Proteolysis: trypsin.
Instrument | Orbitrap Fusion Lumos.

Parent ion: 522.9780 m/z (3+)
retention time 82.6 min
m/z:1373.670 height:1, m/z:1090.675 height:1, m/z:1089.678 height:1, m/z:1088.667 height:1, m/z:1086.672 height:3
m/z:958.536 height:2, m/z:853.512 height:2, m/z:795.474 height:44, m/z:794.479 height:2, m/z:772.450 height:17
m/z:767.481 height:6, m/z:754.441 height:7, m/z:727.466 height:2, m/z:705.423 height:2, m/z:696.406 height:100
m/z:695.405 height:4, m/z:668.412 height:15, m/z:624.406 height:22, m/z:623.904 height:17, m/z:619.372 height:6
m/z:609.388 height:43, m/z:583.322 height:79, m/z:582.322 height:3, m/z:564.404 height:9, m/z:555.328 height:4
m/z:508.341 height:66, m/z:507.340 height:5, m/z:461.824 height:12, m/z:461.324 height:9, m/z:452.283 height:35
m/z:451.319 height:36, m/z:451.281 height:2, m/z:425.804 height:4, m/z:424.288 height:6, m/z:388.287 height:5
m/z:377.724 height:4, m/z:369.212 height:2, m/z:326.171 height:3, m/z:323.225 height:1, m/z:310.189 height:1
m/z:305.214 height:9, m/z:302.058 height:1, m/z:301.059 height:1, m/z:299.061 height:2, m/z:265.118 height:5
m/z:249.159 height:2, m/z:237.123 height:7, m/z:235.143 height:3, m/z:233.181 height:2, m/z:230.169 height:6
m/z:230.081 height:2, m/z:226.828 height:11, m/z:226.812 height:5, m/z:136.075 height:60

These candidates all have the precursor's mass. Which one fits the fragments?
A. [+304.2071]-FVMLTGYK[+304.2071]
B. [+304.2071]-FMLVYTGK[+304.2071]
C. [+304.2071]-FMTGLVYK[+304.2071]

Answer: B
The matched b and y ions number 4 for A, 9 for B and 3 for C.

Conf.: 99%
What each peak is:
451.32 y1
508.34 y2
609.39 y3
772.45 y4
452.28 b1
583.32 b2
696.41 b3
795.47 b4
958.54 b5
754.44 y4-H2O
377.72 y4-H2O++
853.51 y5-H2O
424.29 a1
555.33 a2
668.41 a3
767.48 a4
237.12 int. YT-CO
265.12 int. YT
136.08 imm Y
305.21 tag ion